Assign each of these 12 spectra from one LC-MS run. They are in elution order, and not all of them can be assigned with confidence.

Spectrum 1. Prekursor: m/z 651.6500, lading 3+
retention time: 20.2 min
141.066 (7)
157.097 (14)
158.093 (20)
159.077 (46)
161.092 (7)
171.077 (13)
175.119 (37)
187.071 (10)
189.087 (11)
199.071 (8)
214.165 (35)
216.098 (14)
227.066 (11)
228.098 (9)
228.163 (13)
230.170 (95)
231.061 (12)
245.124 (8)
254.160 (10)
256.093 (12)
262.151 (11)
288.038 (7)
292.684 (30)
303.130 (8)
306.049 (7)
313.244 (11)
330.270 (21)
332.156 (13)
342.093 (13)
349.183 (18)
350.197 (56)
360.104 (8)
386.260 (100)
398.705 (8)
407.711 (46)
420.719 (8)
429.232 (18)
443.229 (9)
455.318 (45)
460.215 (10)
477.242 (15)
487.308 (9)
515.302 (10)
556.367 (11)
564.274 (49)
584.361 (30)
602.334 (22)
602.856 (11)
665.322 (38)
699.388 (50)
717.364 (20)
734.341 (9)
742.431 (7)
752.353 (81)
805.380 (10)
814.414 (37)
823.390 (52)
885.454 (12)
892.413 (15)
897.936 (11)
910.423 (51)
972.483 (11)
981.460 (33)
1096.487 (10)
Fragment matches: 230.170 (tag ion) | 752.353 (y7) | 823.390 (y8) | 910.423 (y9) | 699.388 (internal-PK[+229.1629]ED) | 564.274 (y5) | 159.077 (b2) | 455.318 (internal-PK[+229.1629]) | 665.322 (y6) | 814.414 (internal-PK[+229.1629]EDD) | 175.119 (y1) | 981.460 (y10) | 584.361 (internal-PK[+229.1629]E) | 602.334 (internal-K[+229.1629]ED) | 158.093 (y1-NH3) | 717.364 (internal-K[+229.1629]EDD) | 349.183 (y3) | 429.232 (b6 2+) | 892.413 (y9-H2O) | 477.242 (y4) | 216.098 (internal-SQ) | 332.156 (y3-NH3) | 171.077 (internal-ST-H2O) | 342.093 (internal-EDD-H2O) | 231.061 (internal-DD) | 885.454 (internal-PK[+229.1629]EDDA) | 897.936 (y15 2+) | 262.151 (y2) | 972.483 (b7) | 189.087 (internal-ST) | 187.071 (internal-DA) | 1096.487 (y11) | 805.380 (y8-H2O) | 460.215 (y4-NH3) | 487.308 (internal-K[+229.1629]E) | 734.341 (y7-H2O) | 360.104 (internal-EDD) | 420.719 (b6-NH3 2+) | 245.124 (y2-NH3) | 303.130 (internal-SQS) | 742.431 (b5) | 141.066 (b2-H2O) | 161.092 (internal-ST-CO)
Proposed peptides:
* SAPK[+229.1629]EDDASASTSQSSR (near certain)
Calculated monoisotopic mass: 1951.9286 Da; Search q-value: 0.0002; Organism: Mus musculus

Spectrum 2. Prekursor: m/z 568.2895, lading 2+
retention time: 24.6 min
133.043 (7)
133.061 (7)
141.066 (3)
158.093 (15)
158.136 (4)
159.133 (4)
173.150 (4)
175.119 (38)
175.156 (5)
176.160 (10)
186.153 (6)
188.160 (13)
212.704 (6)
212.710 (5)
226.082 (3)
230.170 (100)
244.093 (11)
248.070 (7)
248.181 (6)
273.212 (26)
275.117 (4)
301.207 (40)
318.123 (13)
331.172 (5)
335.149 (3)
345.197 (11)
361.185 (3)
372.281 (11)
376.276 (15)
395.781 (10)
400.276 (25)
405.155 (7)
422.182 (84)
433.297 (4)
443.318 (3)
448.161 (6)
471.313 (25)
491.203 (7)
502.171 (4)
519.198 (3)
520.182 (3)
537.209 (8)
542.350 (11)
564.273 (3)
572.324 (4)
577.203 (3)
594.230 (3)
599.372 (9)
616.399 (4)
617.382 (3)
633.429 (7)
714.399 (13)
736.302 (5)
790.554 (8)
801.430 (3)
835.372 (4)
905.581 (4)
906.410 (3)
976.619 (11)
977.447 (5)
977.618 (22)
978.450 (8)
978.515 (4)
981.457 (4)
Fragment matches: 230.170 (tag ion) | 422.182 (y3) | 301.207 (b1) | 175.119 (y1) | 273.212 (a1) | 400.276 (b2) | 471.313 (b3) | 158.093 (y1-NH3) | 318.123 (y2-NH3) | 714.399 (b6) | 372.281 (a2) | 542.350 (b4) | 244.093 (internal-AGN[+0.9840]) | 599.372 (b5) | 537.209 (y4) | 133.043 (imm(C(cam))) | 405.155 (y3-NH3) | 248.070 (internal-SC[+57.0215]) | 736.302 (y7) | 835.372 (y8) | 520.182 (y4-NH3) | 335.149 (y2) | 594.230 (y5) | 443.318 (a3) | 801.430 (b7) | 519.198 (y4-H2O) | 577.203 (y5-NH3)
Proposed peptides:
* [+229.1629]-AVAAGN[+0.9840]SC[+57.0215]R (near certain)
Calculated monoisotopic mass: 1134.5654 Da; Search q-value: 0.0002

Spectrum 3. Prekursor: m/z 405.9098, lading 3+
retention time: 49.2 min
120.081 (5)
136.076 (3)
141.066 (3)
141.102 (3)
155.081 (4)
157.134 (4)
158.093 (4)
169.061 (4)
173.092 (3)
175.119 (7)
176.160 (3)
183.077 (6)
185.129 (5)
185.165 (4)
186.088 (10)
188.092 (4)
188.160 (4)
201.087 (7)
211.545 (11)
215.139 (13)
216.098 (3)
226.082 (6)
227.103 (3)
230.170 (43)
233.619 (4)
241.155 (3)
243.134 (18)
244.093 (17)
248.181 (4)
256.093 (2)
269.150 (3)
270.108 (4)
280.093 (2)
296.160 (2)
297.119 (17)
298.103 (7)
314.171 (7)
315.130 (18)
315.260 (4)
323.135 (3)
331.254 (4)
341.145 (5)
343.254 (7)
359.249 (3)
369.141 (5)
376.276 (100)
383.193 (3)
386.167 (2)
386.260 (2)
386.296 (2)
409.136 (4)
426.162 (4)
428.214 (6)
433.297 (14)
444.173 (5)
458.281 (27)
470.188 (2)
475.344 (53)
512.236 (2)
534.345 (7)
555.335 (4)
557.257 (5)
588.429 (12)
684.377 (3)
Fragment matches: 376.276 (y1) | 475.344 (y2) | 230.170 (tag ion) | 315.130 (internal-EAN) | 243.134 (b2) | 297.119 (internal-EAN-H2O) | 215.139 (a2) | 588.429 (y3) | 314.171 (b3) | 428.214 (b4) | 557.257 (b5) | 444.173 (internal-EANE) | 359.249 (y1-NH3) | 296.160 (b3-H2O) | 386.167 (internal-ANEA)
Proposed peptides:
* IEANEALVK[+229.1629] (near certain)
Calculated monoisotopic mass: 1214.7073 Da; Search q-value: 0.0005; Organism: Mus musculus

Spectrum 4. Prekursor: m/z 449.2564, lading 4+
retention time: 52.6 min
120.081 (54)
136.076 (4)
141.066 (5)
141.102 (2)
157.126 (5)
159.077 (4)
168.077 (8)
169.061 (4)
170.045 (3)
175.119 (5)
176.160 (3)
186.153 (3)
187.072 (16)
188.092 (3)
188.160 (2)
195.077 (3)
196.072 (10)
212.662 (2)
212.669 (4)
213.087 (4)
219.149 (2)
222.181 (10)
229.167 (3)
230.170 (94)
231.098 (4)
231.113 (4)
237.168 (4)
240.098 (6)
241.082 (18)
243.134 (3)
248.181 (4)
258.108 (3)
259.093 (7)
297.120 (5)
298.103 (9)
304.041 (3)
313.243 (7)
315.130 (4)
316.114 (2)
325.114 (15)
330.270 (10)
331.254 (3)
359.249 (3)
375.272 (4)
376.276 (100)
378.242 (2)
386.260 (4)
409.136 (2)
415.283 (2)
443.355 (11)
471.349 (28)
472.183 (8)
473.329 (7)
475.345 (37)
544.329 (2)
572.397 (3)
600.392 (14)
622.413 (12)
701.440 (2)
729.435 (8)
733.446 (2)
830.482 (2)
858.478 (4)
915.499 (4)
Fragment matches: 376.276 (y1) | 230.170 (tag ion) | 120.081 (imm(F)) | 475.345 (y2) | 471.349 (b2) | 241.082 (internal-EE-H2O) | 187.072 (internal-EG) | 600.392 (b3) | 622.413 (y3) | 443.355 (a2) | 330.270 (a1) | 298.103 (internal-EEG-H2O) | 729.435 (b4) | 259.093 (internal-EE) | 240.098 (internal-EQ-H2O) | 297.120 (internal-GEQ-H2O) | 159.077 (internal-EG-CO) | 315.130 (internal-GEQ) | 858.478 (b5) | 169.061 (internal-EG-H2O) | 231.098 (internal-EE-CO) | 915.499 (b6) | 258.108 (internal-EQ) | 572.397 (a3) | 243.134 (internal-LE) | 359.249 (y1-NH3) | 316.114 (internal-EEG) | 830.482 (a5) | 701.440 (a4) | 733.446 (y4-NH3)
Proposed peptides:
* K[+229.1629]LEEEGEQFVK[+229.1629] (very likely)
* [+229.1629]-KLEEEGEQFVK[+229.1629] (long shot)
The site of the modification is ambiguous.
Calculated monoisotopic mass: 1792.9977 Da; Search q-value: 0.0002; Organism: Mus musculus

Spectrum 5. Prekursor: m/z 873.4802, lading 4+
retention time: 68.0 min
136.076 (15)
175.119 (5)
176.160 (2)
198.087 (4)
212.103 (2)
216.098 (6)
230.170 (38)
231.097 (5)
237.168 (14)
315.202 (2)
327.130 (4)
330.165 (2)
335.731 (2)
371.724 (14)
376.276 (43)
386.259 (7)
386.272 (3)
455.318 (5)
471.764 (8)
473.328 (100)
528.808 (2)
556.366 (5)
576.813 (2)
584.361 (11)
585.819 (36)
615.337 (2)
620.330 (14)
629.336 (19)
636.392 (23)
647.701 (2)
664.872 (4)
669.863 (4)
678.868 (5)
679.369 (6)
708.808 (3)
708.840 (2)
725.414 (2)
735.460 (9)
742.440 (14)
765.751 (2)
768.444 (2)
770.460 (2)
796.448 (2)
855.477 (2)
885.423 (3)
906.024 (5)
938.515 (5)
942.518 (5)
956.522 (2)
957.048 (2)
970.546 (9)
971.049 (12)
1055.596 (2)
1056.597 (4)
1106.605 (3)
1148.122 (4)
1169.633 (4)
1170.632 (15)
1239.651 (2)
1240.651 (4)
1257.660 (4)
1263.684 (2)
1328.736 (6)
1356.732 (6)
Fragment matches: 473.328 (y2) | 376.276 (y1) | 230.170 (tag ion) | 585.819 (b8 2+) | 636.392 (y3) | 629.336 (b9 2+) | 1170.632 (b8) | 136.076 (imm(Y)) | 371.724 (b4 2+) | 237.168 (y2 2+) | 620.330 (b9-H2O 2+) | 742.440 (b4) | 971.049 (b13 2+ isotope) | 584.361 (internal-PK[+229.1629]E) | 735.460 (y4) | 970.546 (b13 2+) | 471.764 (b6 2+) | 216.098 (internal-NT) | 1328.736 (a10) | 679.369 (b10 2+ isotope) | 1356.732 (b10) | 906.024 (b12 2+) | 231.097 (internal-TE) | 678.868 (b10 2+) | 455.318 (y2-H2O) | 942.518 (b6) | 1148.122 (b17-NH3 2+) | 198.087 (internal-NT-H2O) | 1056.597 (b7 isotope) | 1240.651 (b9-H2O isotope) | 1257.660 (b9) | 669.863 (b10-H2O 2+) | 386.272 (b1) | 725.414 (b4-NH3) | 768.444 (internal-PK[+229.1629]EPS) | 576.813 (b8-H2O 2+) | 796.448 (b5-NH3) | 1239.651 (b9-H2O) | 855.477 (internal-PK[+229.1629]EPSS) | 330.165 (internal-TEV) | 1055.596 (b7)
Proposed peptides:
* [+229.1629]-RLQDAELDSVPK[+229.1629]EPSSTVNTEVYPK[+229.1629] selected as M+1 (toss-up)
* [+229.1629]-RLQDAELDSVPK[+229.1629]EPSSTVN[+0.9840]TEVYPK[+229.1629] (long shot)
The extra dalton could be deamidation or an isotope peak.
Organism: Mus musculus

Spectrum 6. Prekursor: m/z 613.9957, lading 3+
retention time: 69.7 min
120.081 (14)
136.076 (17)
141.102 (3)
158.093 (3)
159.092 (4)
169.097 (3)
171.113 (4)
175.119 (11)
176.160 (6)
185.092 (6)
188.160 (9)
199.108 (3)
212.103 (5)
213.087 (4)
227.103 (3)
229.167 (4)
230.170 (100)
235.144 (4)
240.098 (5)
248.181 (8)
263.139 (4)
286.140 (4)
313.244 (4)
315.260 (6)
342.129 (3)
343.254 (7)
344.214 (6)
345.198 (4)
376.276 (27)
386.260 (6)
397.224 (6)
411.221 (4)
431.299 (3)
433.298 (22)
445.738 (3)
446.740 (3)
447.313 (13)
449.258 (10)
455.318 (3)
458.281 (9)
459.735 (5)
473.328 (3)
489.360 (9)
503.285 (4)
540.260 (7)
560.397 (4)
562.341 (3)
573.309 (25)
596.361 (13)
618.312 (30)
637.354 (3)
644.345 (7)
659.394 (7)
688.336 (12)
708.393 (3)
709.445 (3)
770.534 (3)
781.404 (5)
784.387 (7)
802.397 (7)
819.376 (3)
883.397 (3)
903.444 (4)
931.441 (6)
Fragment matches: 230.170 (tag ion) | 618.312 (b3) | 376.276 (y1) | 433.298 (y2) | 136.076 (imm(Y)) | 596.361 (y3) | 784.387 (b5-H2O) | 343.254 (b1) | 802.397 (b5) | 931.441 (b6) | 315.260 (a1) | 903.444 (a6) | 503.285 (b2) | 709.445 (y4)
Proposed peptides:
* [+229.1629]-LC[+57.0215]DPSEQALYGK[+229.1629] selected as M+1 (near certain)
Calculated monoisotopic mass: 1837.9650 Da; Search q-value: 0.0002; Organism: Mus musculus

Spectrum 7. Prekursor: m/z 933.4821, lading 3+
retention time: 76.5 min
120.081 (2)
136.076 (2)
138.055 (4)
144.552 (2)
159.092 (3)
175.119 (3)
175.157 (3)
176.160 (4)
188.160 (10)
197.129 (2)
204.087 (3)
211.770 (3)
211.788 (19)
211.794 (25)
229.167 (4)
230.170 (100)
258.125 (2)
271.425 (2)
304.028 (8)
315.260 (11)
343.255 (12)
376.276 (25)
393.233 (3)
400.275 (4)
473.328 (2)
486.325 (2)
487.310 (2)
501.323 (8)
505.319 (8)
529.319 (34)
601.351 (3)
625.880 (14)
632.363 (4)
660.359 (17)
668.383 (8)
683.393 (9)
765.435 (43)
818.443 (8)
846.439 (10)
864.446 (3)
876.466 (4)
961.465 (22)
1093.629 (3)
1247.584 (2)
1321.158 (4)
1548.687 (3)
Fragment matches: 230.170 (tag ion) | 765.435 (y4) | 529.319 (b3) | 376.276 (y1) | 961.465 (b6) | 660.359 (b4) | 625.880 (y6 2+) | 343.255 (b1) | 315.260 (a1) | 846.439 (b5) | 683.393 (y7 2+) | 505.319 (y2) | 501.323 (a3) | 818.443 (a5) | 668.383 (y3) | 876.466 (y5-NH3) | 400.275 (b2) | 632.363 (a4) | 1548.687 (b12) | 159.092 (imm(W)) | 601.351 (internal-DK[+229.1629]Q) | 1247.584 (b9) | 487.310 (y2-H2O) | 486.325 (internal-K[+229.1629]Q) | 136.076 (imm(Y))
Proposed peptides:
* [+229.1629]-LGEMWN[+0.9840]NTAADDK[+229.1629]QPYEK[+229.1629] (near certain)
Calculated monoisotopic mass: 2797.4201 Da; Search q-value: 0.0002; Organism: Mus musculus

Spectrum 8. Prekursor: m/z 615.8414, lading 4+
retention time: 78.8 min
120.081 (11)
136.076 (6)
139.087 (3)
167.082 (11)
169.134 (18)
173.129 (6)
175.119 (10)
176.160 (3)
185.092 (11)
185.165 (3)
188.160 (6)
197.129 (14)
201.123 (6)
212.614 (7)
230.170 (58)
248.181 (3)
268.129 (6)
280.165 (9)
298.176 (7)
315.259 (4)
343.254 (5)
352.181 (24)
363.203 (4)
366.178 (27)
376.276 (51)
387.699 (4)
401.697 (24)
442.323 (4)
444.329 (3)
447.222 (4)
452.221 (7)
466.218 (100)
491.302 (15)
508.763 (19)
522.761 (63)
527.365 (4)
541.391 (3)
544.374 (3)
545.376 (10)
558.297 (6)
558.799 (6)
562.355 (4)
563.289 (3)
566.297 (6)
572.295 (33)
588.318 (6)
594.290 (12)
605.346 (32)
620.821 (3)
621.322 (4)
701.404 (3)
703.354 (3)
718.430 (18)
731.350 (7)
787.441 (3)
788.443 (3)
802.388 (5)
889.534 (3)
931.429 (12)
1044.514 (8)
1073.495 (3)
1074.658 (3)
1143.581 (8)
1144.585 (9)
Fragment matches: 466.218 (b6 2+) | 522.761 (b7 2+) | 230.170 (tag ion) | 376.276 (y1) | 572.295 (b8 2+) | 605.346 (y3) | 366.178 (b4 2+) | 401.697 (b5 2+) | 718.430 (y4) | 169.134 (internal-VP-CO) | 491.302 (y2) | 197.129 (internal-VP) | 594.290 (b3) | 931.429 (b6) | 120.081 (imm(F)) | 280.165 (internal-PVT-H2O) | 1144.585 (b8 isotope) | 1143.581 (b8) | 1044.514 (b7) | 731.350 (b4) | 298.176 (internal-PVT) | 173.129 (internal-VT-CO) | 201.123 (internal-VT) | 588.318 (y3-NH3) | 566.297 (a3) | 802.388 (b5) | 621.322 (b9 2+ isotope) | 447.222 (b2) | 563.289 (b8-H2O 2+) | 703.354 (a4) | 620.821 (b9 2+) | 701.404 (y4-NH3)
Proposed peptides:
* [+229.1629]-GC[+57.0215]FHAEIVPVTTTVLNDK[+229.1629] selected as M+1 (near certain)
Calculated monoisotopic mass: 2458.3296 Da; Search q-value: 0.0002; Organism: Mus musculus

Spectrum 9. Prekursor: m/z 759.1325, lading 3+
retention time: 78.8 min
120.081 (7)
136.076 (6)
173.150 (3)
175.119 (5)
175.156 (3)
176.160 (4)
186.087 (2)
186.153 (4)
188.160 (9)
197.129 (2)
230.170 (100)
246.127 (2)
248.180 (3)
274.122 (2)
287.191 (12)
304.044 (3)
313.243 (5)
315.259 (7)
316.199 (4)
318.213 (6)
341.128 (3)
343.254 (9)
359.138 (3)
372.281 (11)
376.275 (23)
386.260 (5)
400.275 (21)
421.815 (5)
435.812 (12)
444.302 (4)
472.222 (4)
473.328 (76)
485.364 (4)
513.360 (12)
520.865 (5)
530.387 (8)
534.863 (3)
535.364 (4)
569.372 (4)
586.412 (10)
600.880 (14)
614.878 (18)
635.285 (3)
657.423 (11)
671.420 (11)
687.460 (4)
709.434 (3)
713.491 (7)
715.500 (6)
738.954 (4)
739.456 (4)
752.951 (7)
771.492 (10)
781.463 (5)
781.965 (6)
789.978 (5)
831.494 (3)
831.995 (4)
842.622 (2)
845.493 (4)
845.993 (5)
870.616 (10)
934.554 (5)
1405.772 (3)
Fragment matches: 230.170 (tag ion) | 473.328 (y2) | 376.275 (y1) | 400.275 (b2) | 614.878 (b7 2+) | 287.191 (b1) | 435.812 (b4 2+) | 513.360 (b3) | 671.420 (b8 2+) | 372.281 (a2) | 870.616 (b4) | 586.412 (y3) | 771.492 (y5) | 752.951 (b9 2+) | 136.076 (imm(Y)) | 781.965 (b10 2+ isotope) | 934.554 (y6) | 845.993 (b11 2+ isotope) | 781.463 (b10 2+) | 845.493 (b11 2+) | 485.364 (a3) | 535.364 (b6 2+ isotope) | 472.222 (internal-PTC[+57.0215]L) | 534.863 (b6 2+) | 359.138 (internal-PTC[+57.0215]) | 1405.772 (y10) | 635.285 (internal-PTC[+57.0215]LY) | 341.128 (internal-PTC[+57.0215]-H2O) | 274.122 (internal-C[+57.0215]L) | 186.087 (internal-GQ) | 842.622 (a4) | 246.127 (internal-C[+57.0215]L-CO)
Proposed peptides:
* [+229.1629]-GLLK[+229.1629]PTC[+57.0215]LYGQLPK[+229.1629] (near certain)
Calculated monoisotopic mass: 2274.3742 Da; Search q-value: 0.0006

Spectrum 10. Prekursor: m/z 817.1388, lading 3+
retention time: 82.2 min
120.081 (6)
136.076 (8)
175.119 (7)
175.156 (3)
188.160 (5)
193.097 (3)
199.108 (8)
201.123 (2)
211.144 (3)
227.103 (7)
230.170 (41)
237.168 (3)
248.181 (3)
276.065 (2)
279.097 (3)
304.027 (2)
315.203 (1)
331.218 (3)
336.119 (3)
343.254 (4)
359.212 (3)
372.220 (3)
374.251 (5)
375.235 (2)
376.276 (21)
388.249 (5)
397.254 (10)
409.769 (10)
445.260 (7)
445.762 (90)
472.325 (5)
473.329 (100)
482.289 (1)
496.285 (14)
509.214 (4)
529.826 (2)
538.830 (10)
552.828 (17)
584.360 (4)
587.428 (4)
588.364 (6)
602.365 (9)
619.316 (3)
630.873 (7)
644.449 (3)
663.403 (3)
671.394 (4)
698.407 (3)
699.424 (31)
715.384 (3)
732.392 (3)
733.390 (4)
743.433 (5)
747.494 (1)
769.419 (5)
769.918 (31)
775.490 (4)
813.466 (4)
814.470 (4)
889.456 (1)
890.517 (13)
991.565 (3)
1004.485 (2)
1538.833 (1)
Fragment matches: 473.329 (y2) | 445.762 (b4 2+) | 230.170 (tag ion) | 699.424 (y4) | 769.918 (b10 2+) | 376.276 (y1) | 552.828 (b6 2+) | 496.285 (b5 2+) | 890.517 (b4) | 602.365 (y3) | 199.108 (internal-PE-CO) | 136.076 (imm(Y)) | 630.873 (b8 2+) | 227.103 (internal-PE) | 388.249 (b3 2+) | 587.428 (b1) | 775.490 (b3) | 584.360 (y3-H2O) | 336.119 (internal-GYD) | 991.565 (b5) | 237.168 (y2 2+) | 279.097 (internal-YD) | 644.449 (b2) | 747.494 (a3) | 1538.833 (b10)
Proposed peptides:
* [+229.1629]-K[+229.1629]GMN[+0.9840]TLVGYDLVPEPK[+229.1629] (near certain)
Calculated monoisotopic mass: 2448.3907 Da; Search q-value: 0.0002; Organism: Mus musculus

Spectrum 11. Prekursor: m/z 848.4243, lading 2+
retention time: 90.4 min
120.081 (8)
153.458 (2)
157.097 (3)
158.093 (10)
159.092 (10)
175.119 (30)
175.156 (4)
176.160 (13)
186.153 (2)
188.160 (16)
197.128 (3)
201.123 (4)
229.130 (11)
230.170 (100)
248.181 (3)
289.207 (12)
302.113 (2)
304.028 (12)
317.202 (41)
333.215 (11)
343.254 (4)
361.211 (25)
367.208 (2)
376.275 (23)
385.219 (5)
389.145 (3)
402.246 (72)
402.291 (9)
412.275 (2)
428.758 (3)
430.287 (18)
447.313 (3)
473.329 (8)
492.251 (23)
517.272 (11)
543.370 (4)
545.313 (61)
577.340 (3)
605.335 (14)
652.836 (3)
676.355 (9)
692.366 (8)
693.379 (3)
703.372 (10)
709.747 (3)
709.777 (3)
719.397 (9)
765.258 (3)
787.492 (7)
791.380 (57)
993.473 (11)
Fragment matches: 230.170 (tag ion) | 402.246 (y4) | 175.119 (y1) | 361.211 (b1) | 492.251 (b2) | 605.335 (b3) | 993.473 (b6) | 229.130 (y2-NH3) | 517.272 (y5) | 333.215 (a1) | 159.092 (imm(W)) | 703.372 (y7) | 158.093 (y1-NH3) | 692.366 (b4) | 385.219 (y4-NH3) | 389.145 (internal-SWD) | 577.340 (a3)
Proposed peptides:
* [+229.1629]-MMLSWDVSN[+0.9840]GVAR (very likely)
Calculated monoisotopic mass: 1694.8323 Da; Organism: Mus musculus

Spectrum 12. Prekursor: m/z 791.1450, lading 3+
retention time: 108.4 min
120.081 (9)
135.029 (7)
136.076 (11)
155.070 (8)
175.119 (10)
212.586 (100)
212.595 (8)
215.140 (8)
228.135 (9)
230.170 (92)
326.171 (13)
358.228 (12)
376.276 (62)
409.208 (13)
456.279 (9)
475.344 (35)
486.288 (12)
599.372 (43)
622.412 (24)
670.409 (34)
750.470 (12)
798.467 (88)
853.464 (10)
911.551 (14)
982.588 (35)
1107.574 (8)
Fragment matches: 230.170 (tag ion) | 798.467 (b6) | 376.276 (y1) | 599.372 (b4) | 475.344 (y2) | 982.588 (b8) | 670.409 (b5) | 622.412 (y3) | 911.551 (b7) | 326.171 (internal-PDL) | 486.288 (b3) | 358.228 (b1) | 750.470 (y4) | 228.135 (internal-VQ) | 120.081 (imm(F)) | 215.140 (internal-LT)
Proposed peptides:
* [+229.1629]-QAGLAQIAPDLTLVQFVK[+229.1629] selected as M+1 (near certain)
Calculated monoisotopic mass: 2369.4088 Da; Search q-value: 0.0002; Organism: Mus musculus

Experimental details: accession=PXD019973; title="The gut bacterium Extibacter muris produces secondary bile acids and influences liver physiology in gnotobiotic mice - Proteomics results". Species sampled: Mus musculus. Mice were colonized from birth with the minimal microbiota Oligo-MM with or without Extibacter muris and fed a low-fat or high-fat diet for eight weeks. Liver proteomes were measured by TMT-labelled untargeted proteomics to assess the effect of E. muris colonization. Recorded for this sample: material: liver. Digestion of the proteins employed trypsin. The mass spectrometer used for acquisition was Q Exactive HF.